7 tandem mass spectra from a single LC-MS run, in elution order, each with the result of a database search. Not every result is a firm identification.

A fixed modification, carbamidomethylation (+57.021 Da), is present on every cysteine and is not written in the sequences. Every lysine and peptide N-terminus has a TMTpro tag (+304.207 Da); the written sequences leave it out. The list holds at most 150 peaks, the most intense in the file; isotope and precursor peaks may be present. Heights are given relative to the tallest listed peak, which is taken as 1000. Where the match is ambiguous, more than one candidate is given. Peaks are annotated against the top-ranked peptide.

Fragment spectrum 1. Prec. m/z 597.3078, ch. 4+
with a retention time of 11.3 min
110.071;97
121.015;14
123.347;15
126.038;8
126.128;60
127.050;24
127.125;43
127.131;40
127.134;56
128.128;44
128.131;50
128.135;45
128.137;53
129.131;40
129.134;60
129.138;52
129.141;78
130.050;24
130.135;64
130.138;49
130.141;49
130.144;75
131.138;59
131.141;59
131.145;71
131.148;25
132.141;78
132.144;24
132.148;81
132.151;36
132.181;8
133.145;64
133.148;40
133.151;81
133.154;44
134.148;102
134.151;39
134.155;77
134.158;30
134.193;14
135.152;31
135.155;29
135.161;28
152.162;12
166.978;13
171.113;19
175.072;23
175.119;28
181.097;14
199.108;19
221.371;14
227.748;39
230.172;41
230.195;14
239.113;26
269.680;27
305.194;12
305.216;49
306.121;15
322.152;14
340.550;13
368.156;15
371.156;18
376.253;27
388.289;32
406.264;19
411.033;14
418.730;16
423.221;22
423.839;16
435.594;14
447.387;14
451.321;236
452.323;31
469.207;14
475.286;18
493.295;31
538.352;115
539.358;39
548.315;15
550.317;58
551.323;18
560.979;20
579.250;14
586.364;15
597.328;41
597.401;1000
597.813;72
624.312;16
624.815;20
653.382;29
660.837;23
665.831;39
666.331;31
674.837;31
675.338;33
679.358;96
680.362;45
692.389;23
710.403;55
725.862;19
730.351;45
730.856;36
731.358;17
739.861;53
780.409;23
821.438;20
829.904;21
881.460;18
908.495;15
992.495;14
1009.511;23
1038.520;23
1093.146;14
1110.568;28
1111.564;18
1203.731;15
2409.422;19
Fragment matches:
y1	451.321
y2	538.352
reporter	134.148
imm. H	110.071
b4	679.358
reporter	132.148
reporter	133.151
reporter	129.141
reporter	132.141
reporter	134.155
reporter	130.144
reporter	131.145
reporter	130.135
reporter	133.145
reporter	126.128
reporter	129.134
reporter	131.138
reporter	131.141
b3	550.317
reporter	127.134
y4	710.403
reporter	128.137
reporter	129.138
reporter	128.131
intact tag	305.216
reporter	130.141
reporter	130.138
reporter	128.135
b11-H2O^2+	730.351
b4 isotope	680.362
reporter	128.128
reporter	133.154
reporter	127.125
reporter	127.131
reporter	129.131
reporter	133.148
reporter	134.151
b10-H2O^2+	665.831
y2 isotope	539.358
b11-H2O^2+ isotope	730.856
reporter	132.151
b10^2+ isotope	675.338
reporter	135.152
b2	493.295
b10^2+	674.837
b10-H2O^2+ isotope	666.331
y1 isotope	452.323
reporter	134.158
y3	653.382
reporter	135.155
b8	1110.568
reporter	135.161
y2^2+	269.680
int TH	239.113
reporter	131.148
reporter	132.144
b7	1009.511
b5	780.409
y4-H2O	692.389
b13-NH3^2+	829.904
b9^2+ isotope	624.815
b1	406.264
int PT	199.108
int PT-CO	171.113
b2-H2O	475.286
b8 isotope	1111.564
int PTGD	371.156
b6	881.460
b3 isotope	551.323
b11-H2O^2+ 2nd isotope	731.358
b9^2+	624.312
y6	908.495
int HTE	368.156
b7-NH3	992.495
int THTE	469.207
int PT-H2O	181.097
Possible sequences:
  TSGETTQTHTEPTGDSK picked at isotope +1 [0.99]
Modifications: only the fixed ones
Matched intensity: 65%
Backbone bonds with an ion: 15 of 16
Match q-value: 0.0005
Protein match: Proliferation marker protein Ki-67 (MKI67, P46013)

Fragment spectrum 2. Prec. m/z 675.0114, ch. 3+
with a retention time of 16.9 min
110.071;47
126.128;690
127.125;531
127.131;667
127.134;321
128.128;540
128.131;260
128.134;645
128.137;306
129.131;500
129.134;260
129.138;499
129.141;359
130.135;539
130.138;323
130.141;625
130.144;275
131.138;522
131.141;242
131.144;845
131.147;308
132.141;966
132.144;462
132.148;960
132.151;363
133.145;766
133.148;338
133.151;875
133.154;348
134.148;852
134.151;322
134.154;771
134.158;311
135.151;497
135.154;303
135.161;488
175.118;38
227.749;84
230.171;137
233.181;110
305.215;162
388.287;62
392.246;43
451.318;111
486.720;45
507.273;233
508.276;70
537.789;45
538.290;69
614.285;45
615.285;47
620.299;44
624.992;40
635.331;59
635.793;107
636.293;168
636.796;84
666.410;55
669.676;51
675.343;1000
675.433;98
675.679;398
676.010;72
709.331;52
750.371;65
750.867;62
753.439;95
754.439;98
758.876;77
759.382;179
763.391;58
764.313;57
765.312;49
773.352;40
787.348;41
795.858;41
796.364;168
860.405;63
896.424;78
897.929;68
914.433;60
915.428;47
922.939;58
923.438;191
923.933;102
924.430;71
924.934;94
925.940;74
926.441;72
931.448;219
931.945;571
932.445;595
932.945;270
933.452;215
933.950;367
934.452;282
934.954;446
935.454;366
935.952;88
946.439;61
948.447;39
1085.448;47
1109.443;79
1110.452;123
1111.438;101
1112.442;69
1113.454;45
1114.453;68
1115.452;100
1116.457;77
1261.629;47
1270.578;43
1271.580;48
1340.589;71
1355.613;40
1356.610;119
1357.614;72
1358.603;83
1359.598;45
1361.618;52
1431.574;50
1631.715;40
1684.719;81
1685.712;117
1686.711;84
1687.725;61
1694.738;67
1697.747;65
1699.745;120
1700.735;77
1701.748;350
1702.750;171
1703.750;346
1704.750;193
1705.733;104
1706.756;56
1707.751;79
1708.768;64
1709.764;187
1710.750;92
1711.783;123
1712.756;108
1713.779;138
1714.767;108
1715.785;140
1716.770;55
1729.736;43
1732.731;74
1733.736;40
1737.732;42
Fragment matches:
reporter	132.141
reporter	132.148
reporter	133.151
reporter	134.148
reporter	131.144
reporter	134.154
reporter	133.145
reporter	126.128
reporter	127.131
reporter	128.134
reporter	130.141
reporter	128.128
reporter	130.135
reporter	127.125
reporter	131.138
reporter	129.131
reporter	129.138
reporter	135.151
reporter	135.161
reporter	132.144
reporter	132.151
reporter	129.141
reporter	133.154
reporter	133.148
reporter	130.138
reporter	134.151
reporter	127.134
reporter	134.158
reporter	131.147
reporter	128.137
reporter	135.154
reporter	130.144
reporter	129.134
reporter	128.131
reporter	131.141
b2	507.273
b6-H2O	931.448
intact tag	305.215
y1	451.318
y4	753.439
y11^2+	758.876
b10-NH3	1340.589
b2 isotope	508.276
y11-NH3^2+	750.371
y11-NH3^2+ isotope	750.867
b3	635.331
b4	763.391
y3	666.410
b9 isotope	1271.580
y7^2+	537.789
b1	392.246
b9	1270.578
Possible sequences:
  SDQQGEALDSSQK plus a sodium ion in place of a proton (+21.982 Da), site not determined [0.40]

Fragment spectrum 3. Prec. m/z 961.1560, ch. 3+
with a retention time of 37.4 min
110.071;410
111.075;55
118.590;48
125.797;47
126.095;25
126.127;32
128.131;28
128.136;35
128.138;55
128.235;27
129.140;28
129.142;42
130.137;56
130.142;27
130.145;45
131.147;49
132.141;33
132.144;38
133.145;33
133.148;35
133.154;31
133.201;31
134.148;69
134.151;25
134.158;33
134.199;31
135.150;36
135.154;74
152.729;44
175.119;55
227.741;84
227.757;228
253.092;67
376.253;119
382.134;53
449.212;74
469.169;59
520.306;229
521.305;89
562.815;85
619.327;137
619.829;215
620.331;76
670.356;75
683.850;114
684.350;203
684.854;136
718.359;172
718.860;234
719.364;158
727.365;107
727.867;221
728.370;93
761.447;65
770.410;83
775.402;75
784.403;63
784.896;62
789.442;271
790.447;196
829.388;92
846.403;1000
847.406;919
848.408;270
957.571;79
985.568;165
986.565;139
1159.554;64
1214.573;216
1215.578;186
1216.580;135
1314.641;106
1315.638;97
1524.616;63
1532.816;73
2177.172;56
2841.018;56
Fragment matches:
y8	846.403
y8 isotope	847.406
imm. H	110.071
b6	789.442
y8 2nd isotope	848.408
b12-H2O^2+ isotope	718.860
b3	520.306
b12^2+ isotope	727.867
y12	1214.573
b10^2+ isotope	619.829
b11^2+ isotope	684.350
b6 isotope	790.447
y12 isotope	1215.578
b12-H2O^2+	718.359
b8	985.568
b12-H2O^2+ 2nd isotope	719.364
b8 isotope	986.565
b10^2+	619.327
b11^2+ 2nd isotope	684.854
y12 2nd isotope	1216.580
b1	376.253
b11^2+	683.850
b12^2+	727.365
b12^2+ 2nd isotope	728.370
y8-NH3	829.388
b3 isotope	521.305
a8	957.571
b10^2+ 2nd isotope	620.331
int PVHD	449.212
reporter	135.154
reporter	134.148
int HD	253.092
a6	761.447
int HDES	469.169
reporter	130.137
reporter	128.138
y1	175.119
imm. H isotope	111.075
int HDE	382.134
reporter	131.147
reporter	130.145
reporter	129.142
reporter	132.144
reporter	135.150
reporter	128.136
reporter	133.148
reporter	132.141
reporter	133.145
reporter	134.158
reporter	126.127
reporter	133.154
reporter	129.140
reporter	128.131
reporter	130.142
reporter	134.151
Possible sequences:
  AGSPTAPVHDESLVGPVDPSSGQQSR picked at isotope +2 [0.90]
Modifications: only the fixed ones
Matched intensity: 83%
Backbone bonds with an ion: 10 of 25
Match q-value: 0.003
Protein match: Receptor-type tyrosine-protein phosphatase eta (PTPRJ, Q12913)

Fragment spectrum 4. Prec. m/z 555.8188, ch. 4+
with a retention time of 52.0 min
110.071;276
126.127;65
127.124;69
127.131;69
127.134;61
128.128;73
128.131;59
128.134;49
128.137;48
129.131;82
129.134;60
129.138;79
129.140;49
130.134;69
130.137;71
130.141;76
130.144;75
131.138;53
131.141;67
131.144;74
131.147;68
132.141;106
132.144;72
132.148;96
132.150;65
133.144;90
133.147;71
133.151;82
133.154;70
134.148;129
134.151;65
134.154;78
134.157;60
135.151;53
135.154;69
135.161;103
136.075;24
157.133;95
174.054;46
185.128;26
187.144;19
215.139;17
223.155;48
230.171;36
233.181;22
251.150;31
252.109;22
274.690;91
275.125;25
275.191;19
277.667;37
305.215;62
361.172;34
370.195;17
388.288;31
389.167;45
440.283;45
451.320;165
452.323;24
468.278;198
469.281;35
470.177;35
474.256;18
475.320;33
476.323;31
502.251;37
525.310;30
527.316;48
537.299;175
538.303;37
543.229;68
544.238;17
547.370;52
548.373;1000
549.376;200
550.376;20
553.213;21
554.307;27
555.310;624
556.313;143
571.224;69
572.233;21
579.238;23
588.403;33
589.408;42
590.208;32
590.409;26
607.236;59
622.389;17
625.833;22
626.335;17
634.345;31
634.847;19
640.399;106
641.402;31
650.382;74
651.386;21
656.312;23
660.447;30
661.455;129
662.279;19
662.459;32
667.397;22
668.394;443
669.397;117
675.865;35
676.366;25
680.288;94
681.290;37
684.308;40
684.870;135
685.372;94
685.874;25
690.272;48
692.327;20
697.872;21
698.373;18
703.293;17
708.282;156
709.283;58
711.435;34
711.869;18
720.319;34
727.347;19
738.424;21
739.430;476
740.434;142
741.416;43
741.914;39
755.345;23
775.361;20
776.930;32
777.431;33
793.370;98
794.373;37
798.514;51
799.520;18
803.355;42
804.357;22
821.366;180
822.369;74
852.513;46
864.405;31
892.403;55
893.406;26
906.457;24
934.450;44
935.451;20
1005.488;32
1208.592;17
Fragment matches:
y2	548.373
b4	739.430
b3	668.394
imm. H	110.071
y2 isotope	549.376
b1	468.278
b2-H2O	537.299
y1	451.320
b4 isotope	740.434
y9^2+	684.870
y3	661.455
reporter	134.148
b3 isotope	669.397
reporter	132.141
a3	640.399
reporter	135.161
reporter	132.148
int IA-CO	157.133
y9^2+ isotope	685.372
y2^2+	274.690
reporter	133.144
reporter	129.131
reporter	133.151
reporter	129.138
reporter	134.154
reporter	130.141
reporter	130.144
reporter	131.144
b3-H2O	650.382
reporter	128.128
reporter	132.144
reporter	130.137
reporter	133.147
reporter	133.154
reporter	127.131
reporter	135.154
reporter	127.124
reporter	130.134
reporter	131.147
reporter	131.141
reporter	132.150
reporter	126.127
reporter	134.151
intact tag	305.215
reporter	127.134
reporter	134.157
reporter	129.134
reporter	128.131
reporter	131.138
reporter	135.151
y4	798.514
reporter	128.134
reporter	129.140
a2	527.316
reporter	128.137
int HI-CO	223.155
b5	852.513
int GGHH	389.167
a1	440.283
y10^2+	741.416
y10^2+ isotope	741.914
b2-H2O isotope	538.303
int W[+31.9898]GGH	470.177
b1 isotope	469.281
y9-H2O^2+	675.865
a4	711.435
y11^2+ isotope	777.431
y3 isotope	662.459
y11^2+	776.930
a3 isotope	641.402
int HI	251.150
y8^2+	634.345
y7^2+	525.310
int IA	185.128
y9-H2O^2+ isotope	676.366
y9^2+ 2nd isotope	685.874
int HH	275.125
imm. Y	136.075
y1 isotope	452.323
int GGH	252.109
y8-NH3^2+	625.833
b3-H2O isotope	651.386
y2 2nd isotope	550.376
y8^2+ isotope	634.847
y2^2+ isotope	275.191
int IT-CO	187.144
b10^2+	711.869
y4 isotope	799.520
y8-NH3^2+ isotope	626.335
int IT	215.139
Possible sequences:
  YSIAITW[+31.9898]GGHHIPK [0.90]
Modifications: dioxidation on W7
Mass error: +5.1 ppm
Matched intensity: 72%
Backbone bonds with an ion: 10 of 13
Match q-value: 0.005
Protein match: Filamin-B (FLNB, O75369)

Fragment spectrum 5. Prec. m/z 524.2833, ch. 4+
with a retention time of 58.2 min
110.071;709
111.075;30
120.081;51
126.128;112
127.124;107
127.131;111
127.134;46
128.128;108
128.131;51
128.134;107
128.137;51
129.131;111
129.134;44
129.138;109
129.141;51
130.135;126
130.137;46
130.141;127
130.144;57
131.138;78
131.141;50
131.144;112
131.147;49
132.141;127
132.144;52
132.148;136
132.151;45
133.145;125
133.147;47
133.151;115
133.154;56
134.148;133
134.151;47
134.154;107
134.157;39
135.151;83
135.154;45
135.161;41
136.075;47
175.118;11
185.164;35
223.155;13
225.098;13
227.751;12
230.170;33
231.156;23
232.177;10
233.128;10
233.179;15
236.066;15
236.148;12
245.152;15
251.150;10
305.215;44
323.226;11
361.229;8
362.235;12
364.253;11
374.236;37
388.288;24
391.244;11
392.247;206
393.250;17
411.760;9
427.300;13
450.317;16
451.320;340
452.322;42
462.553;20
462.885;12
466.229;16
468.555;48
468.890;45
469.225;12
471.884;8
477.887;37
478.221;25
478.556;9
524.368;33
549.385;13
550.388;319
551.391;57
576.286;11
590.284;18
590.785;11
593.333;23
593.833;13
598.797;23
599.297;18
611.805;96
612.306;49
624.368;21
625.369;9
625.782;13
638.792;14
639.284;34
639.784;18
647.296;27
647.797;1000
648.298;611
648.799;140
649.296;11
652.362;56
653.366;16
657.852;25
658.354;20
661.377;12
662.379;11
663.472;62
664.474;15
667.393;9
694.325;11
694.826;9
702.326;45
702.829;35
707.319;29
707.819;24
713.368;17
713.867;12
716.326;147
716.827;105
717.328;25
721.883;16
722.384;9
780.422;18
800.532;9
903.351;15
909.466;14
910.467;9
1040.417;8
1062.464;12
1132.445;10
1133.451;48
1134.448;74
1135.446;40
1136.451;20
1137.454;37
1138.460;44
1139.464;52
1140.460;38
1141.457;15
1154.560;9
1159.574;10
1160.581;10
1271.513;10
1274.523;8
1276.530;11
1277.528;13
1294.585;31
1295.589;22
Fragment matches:
imm. H	110.071
y1	451.320
y2	550.388
b1	392.247
b9^2+	716.326
reporter	132.148
reporter	134.148
reporter	132.141
reporter	130.141
reporter	130.135
reporter	133.145
reporter	133.151
reporter	131.144
reporter	126.128
reporter	127.131
reporter	129.131
reporter	129.138
reporter	128.128
reporter	128.134
reporter	127.124
reporter	134.154
b9^2+ isotope	716.827
reporter	135.151
reporter	131.138
y3	663.472
reporter	130.144
y2 isotope	551.391
reporter	133.154
b3	652.362
reporter	132.144
reporter	129.141
imm. F	120.081
reporter	128.137
reporter	128.131
reporter	131.141
reporter	131.147
imm. Y	136.075
reporter	134.151
reporter	133.147
reporter	130.137
reporter	127.134
reporter	132.151
reporter	135.154
reporter	129.134
intact tag	305.215
y1 isotope	452.322
reporter	135.161
reporter	134.157
b8	1294.585
imm. H isotope	111.075
b9-H2O^2+	707.319
b9^2+ 2nd isotope	717.328
y8^2+	657.852
b9-H2O^2+ isotope	707.819
y7^2+	593.333
b8 isotope	1295.589
a3	624.368
y8^2+ isotope	658.354
b4	780.422
y9-NH3^2+	713.368
b1 isotope	393.250
b3 isotope	653.366
y9^2+	721.883
y3 isotope	664.474
b5	909.466
y7^2+ isotope	593.833
int HL-CO	223.155
y9-NH3^2+ isotope	713.867
a1	364.253
int HL	251.150
y4	800.532
y9^2+ isotope	722.384
b5 isotope	910.467
a3 isotope	625.369
Possible sequences:
  SPYQEFTDHLVK with a sodium ion in place of a proton (+21.982 Da) (unlocalised) [0.90]
Protein match: Small ribosomal subunit protein uS5 (RPS2, P15880)

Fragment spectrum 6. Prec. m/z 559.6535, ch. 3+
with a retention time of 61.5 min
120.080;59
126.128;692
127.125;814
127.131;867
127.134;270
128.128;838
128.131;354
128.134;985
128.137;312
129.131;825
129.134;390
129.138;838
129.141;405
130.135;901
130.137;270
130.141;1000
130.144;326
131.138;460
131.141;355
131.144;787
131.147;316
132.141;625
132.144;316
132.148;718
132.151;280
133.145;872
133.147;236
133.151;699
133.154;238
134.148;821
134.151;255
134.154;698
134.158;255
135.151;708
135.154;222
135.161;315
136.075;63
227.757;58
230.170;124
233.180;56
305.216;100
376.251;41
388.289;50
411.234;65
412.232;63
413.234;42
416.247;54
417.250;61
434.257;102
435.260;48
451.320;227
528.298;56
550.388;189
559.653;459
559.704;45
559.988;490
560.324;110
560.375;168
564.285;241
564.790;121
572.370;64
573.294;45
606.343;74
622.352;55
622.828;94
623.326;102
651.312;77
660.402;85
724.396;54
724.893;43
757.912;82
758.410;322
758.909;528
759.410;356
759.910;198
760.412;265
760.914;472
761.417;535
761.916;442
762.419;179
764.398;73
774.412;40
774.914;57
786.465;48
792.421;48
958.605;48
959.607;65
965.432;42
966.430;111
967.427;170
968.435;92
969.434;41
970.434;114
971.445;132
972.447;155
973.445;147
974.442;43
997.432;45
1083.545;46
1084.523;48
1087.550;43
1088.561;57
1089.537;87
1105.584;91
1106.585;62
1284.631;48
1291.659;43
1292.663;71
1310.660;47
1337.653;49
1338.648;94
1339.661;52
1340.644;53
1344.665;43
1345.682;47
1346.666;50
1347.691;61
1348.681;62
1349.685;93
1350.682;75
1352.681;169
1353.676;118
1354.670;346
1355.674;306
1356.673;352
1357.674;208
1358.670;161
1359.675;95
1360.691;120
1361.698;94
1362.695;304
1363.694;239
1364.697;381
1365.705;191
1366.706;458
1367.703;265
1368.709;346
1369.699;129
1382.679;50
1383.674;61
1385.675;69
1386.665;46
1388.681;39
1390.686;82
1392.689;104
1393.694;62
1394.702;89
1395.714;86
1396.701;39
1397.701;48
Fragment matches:
reporter	130.141
reporter	128.134
reporter	130.135
reporter	133.145
reporter	127.131
reporter	128.128
reporter	129.138
reporter	129.131
reporter	134.148
reporter	127.125
reporter	131.144
reporter	132.148
reporter	135.151
reporter	133.151
reporter	134.154
reporter	126.128
reporter	132.141
prec^3+ isotope	559.988
reporter	131.138
prec^3+	559.653
reporter	129.141
reporter	129.134
reporter	131.141
reporter	128.131
reporter	130.144
reporter	132.144
reporter	131.147
reporter	135.161
reporter	128.137
reporter	132.151
reporter	130.137
reporter	127.134
reporter	134.151
reporter	134.158
reporter	133.154
reporter	133.147
y1	451.320
reporter	135.154
y2	550.388
prec^3+ 2nd isotope	560.324
b1	434.257
intact tag	305.216
b3	606.343
y8^2+	622.352
b1 isotope	435.260
b4	792.421
y4	786.465
b4-H2O	774.412
Possible sequences:
  EATWVVDVK and a sodium ion in place of a proton (+21.982 Da), position not fixed by the fragments [0.40]

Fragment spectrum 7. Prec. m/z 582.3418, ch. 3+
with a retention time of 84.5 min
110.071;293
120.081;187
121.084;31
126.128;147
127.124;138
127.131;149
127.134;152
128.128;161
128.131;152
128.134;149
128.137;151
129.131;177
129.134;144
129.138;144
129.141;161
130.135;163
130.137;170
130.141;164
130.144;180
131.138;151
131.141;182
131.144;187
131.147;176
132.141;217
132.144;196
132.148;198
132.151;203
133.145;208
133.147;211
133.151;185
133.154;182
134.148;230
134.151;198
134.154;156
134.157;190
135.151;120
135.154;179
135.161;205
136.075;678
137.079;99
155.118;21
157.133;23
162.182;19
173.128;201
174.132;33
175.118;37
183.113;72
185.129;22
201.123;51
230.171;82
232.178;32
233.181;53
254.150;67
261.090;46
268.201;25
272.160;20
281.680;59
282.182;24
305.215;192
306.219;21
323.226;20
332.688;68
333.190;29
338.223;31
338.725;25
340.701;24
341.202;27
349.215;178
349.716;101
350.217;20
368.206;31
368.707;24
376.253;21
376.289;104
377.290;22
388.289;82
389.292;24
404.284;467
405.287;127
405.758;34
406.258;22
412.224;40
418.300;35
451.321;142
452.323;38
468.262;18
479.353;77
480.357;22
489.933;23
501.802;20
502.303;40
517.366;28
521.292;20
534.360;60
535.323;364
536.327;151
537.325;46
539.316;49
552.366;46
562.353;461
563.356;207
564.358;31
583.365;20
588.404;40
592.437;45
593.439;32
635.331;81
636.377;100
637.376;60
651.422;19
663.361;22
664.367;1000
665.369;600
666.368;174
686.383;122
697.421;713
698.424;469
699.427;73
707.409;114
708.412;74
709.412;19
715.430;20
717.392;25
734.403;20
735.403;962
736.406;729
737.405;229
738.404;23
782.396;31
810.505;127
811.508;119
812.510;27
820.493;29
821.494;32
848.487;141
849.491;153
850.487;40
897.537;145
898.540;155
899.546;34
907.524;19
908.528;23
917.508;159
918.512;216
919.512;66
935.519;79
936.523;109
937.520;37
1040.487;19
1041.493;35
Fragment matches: none made
Possible sequences: unassigned

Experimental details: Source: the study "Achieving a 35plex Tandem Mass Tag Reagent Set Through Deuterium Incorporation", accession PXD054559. Sample species: Homo sapiens. Recorded for this sample: material: cells. Proteins were proteolysed with trypsin. The experiment used HCD for fragmentation.